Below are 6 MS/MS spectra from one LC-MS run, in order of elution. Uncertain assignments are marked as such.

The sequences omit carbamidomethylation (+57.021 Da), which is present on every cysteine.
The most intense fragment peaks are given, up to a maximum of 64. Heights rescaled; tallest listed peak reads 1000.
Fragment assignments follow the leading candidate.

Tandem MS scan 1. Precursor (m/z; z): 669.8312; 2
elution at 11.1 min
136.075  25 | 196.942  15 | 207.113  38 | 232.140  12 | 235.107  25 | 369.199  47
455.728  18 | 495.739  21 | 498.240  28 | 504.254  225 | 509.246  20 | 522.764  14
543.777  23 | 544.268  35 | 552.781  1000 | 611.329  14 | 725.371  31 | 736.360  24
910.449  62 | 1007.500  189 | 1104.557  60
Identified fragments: y2+ +GR = 232.140, y3+ +H = 369.199, y4+ +E = 498.240, y5+ +I = 611.329, y6+ +N = 725.371, y8+ +GQ = 910.449, y8++ = 455.728, y9+ +P = 1007.500, y9++ = 504.254, y10+ +P = 1104.557, y10++ = 552.781, b2+ +YA = 235.107, y9-NH3++ = 495.739, y10-H2O++ = 543.777, y10-NH3++ = 544.268, a2+ = 207.113, imm(Y) = 136.075
Sequence: YAPPGQNIEHGR
Est. probability: 99%

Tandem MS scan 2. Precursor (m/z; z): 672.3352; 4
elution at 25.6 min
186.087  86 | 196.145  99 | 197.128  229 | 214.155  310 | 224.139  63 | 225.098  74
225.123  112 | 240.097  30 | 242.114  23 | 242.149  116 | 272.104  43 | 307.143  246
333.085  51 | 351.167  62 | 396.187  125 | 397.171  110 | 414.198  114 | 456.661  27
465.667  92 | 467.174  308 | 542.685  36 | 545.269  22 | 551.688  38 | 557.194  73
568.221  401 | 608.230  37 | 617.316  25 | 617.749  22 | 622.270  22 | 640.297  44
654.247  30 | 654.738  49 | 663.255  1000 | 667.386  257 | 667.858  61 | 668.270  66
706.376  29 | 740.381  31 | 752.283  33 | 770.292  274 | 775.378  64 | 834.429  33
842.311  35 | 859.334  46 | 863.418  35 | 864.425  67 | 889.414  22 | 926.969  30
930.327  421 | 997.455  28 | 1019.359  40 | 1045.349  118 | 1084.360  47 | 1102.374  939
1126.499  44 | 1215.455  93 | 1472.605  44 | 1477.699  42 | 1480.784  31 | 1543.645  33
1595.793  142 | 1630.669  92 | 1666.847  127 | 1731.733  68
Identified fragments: none made
Sequence: no peptide assigned

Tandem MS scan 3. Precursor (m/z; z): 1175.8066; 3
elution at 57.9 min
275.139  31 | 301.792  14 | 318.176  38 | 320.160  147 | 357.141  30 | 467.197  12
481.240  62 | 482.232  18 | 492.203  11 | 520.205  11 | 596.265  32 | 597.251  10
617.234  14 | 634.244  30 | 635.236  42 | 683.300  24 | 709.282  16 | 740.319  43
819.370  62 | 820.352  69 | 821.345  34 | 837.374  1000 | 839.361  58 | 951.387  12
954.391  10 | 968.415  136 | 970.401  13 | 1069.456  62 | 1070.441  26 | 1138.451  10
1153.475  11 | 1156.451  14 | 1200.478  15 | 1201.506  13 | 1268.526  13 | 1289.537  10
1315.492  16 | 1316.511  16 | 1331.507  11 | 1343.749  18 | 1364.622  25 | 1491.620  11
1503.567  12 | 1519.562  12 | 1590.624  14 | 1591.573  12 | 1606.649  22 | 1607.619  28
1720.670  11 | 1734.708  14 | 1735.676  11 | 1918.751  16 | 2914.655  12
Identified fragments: y3+ +NGK = 318.176, y4+ +Y = 481.240, y5+ +D = 596.265, y6+ +S = 683.300, y7+ +G = 740.319, y8+ +P = 837.374, y9+ +M = 968.415, y10+ +T = 1069.456, y12+ +DM(ox) = 1331.507, y14+ +GM = 1519.562, y16+ +NS = 1720.670, b3+ +GYV = 320.160, b11+ = 1289.537, b13+ +TT = 1491.620, b14+ +N(deam) = 1606.649, b16+ +GA = 1734.708, y8-H2O+ = 819.370, y8-NH3+ = 820.352, y9-NH3+ = 951.387, int PGSD = 357.141, int PGSDY = 520.205, int PGSDYN = 634.244
Sequence: GYVMSDWNAQHTTN(deam)GAANSGMDM(ox)TMPGSDYNGK
Est. probability: 90%

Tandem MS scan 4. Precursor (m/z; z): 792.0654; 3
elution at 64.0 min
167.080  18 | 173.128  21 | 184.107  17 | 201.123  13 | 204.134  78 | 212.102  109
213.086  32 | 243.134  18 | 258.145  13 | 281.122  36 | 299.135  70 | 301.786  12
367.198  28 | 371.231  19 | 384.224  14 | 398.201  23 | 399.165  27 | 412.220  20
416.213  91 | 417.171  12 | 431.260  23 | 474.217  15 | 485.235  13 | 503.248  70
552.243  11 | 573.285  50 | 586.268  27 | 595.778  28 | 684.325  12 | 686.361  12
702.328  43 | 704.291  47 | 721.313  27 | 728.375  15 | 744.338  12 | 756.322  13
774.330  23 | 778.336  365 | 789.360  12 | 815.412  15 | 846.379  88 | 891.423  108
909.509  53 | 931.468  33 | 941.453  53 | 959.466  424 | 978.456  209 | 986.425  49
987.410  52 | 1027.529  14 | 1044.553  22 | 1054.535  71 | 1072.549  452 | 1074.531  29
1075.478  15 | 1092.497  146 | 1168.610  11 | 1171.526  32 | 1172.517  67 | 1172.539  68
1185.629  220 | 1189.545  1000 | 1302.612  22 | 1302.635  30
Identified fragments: y2+ +GK = 204.134, y4+ +PD = 416.213, y5+ +S = 503.248, y6+ +W(diox) = 721.313, y7+ +G = 778.336, y8+ +L = 891.423, y9+ +S = 978.456, y10+ +N = 1092.497, y11+ +P = 1189.545, y12+ +I = 1302.635, b4+ = 474.217, b5+ +V = 573.285, b6+ +E = 702.328, b7+ +S = 789.360, b8+ +G = 846.379, b9+ +L = 959.466, b10+ +I = 1072.549, b11+ +I = 1185.629, y4-H2O+ = 398.201, y5-H2O+ = 485.235, y6-NH3+ = 704.291, y10-NH3+ = 1075.478, y11-H2O+ = 1171.526, y11-NH3+ = 1172.517, y11-H2O++ = 586.268, b6-H2O+ = 684.325, b9-H2O+ = 941.453, b10-H2O+ = 1054.535, b11-NH3+ = 1168.610, a9+ = 931.468, a10+ = 1044.553, int SL-CO = 173.128, int PN-CO = 184.107, int SL = 201.123, int PN = 212.102, int PD = 213.086, int KE = 258.145, int PNS-H2O = 281.122, int PNS = 299.135, int IPNS = 412.220
Sequence: SKEEVESGLIIPNSLGW(diox)SPDGK
Est. probability: 90%

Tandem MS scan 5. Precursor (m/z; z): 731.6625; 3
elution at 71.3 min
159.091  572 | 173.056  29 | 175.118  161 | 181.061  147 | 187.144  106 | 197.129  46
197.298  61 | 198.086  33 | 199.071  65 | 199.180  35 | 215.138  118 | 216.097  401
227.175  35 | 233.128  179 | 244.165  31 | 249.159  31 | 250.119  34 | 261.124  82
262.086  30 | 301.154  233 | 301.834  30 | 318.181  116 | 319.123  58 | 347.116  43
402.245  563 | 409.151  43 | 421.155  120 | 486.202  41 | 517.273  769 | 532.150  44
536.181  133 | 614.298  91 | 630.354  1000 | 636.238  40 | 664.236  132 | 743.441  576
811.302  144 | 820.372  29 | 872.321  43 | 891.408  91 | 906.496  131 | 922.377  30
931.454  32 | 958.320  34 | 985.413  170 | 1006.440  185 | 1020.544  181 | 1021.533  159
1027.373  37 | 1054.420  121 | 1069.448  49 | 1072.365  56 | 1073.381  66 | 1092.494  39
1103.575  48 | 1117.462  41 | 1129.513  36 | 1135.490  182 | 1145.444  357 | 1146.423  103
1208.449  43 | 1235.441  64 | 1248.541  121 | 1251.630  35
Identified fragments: y1+ +R = 175.118, y3+ +NL = 402.245, y4+ +N(deam) = 517.273, y5+ +L = 630.354, y6+ +L = 743.441, y7+ +Y = 906.496, y8+ +N = 1020.544, b2+ +SQ = 216.097, b5+ +PYC = 636.238, y9-CH4SO+ = 1103.575, b2-H2O+ = 198.086, b2-NH3+ = 199.071, int LL-CO = 199.180, int LL = 227.175, int PY-CO = 233.128, int PY = 261.124, int M(ox)N = 262.086, int FM(ox)N = 409.151, int PYC = 421.155, int PYCD = 536.181, int PYCDQ = 664.236, int PYCDQF = 811.302
Sequence: SQPYCDQFM(ox)NYLLN(deam)NLR
Est. probability: 98%

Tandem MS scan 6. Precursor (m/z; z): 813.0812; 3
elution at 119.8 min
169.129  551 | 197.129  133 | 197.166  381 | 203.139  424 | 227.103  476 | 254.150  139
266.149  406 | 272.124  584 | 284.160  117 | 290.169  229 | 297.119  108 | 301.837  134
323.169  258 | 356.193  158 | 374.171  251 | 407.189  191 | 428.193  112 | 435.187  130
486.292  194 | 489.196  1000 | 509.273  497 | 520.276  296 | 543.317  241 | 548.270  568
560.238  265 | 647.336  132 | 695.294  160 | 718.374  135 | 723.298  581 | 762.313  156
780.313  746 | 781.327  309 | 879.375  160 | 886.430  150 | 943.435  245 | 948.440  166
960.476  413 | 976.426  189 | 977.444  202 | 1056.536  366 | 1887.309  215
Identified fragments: y2+ +AL = 203.139, y3+ +S = 290.169, y5+ +PV = 486.292, y6+ +G = 543.317, b3+ +GVD = 272.124, b4+ +Y = 435.187, b5+ +L = 548.270, b6+ +V = 647.336, b7+ +A = 718.374, b10+ +NAG = 960.476, b9-NH3+ = 886.430, b11-NH3+ = 1056.536, a4+ = 407.189, a5+ = 520.276, int GPV = 254.150, int PVS-H2O = 266.149, int PVS = 284.160, int VANA = 356.193, int PEF = 374.171, int PEFD = 489.196, int PEFDA = 560.238, int PEFDAY = 723.298
Sequence: GVDYLVANAGIVPEFDAYGPVSAL
Est. probability: 90%

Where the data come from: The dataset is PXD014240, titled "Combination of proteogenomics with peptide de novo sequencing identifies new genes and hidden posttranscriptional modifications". Material from Sordaria macrospora was analysed. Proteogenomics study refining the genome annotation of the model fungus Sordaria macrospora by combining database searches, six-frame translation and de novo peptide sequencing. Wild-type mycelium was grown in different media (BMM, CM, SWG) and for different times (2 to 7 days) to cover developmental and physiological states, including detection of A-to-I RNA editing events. Mycelium ground in liquid nitrogen, buffer extraction, ethanol precipitation, trypsin or GluC digestion; fractionated peptides on Ultimate 3000 nanoLC with Q Exactive HF, or unfractionated on Orbitrap Fusion Lumos for label-free quantification and PRM; PEAKS searches. Enzyme: trypsin.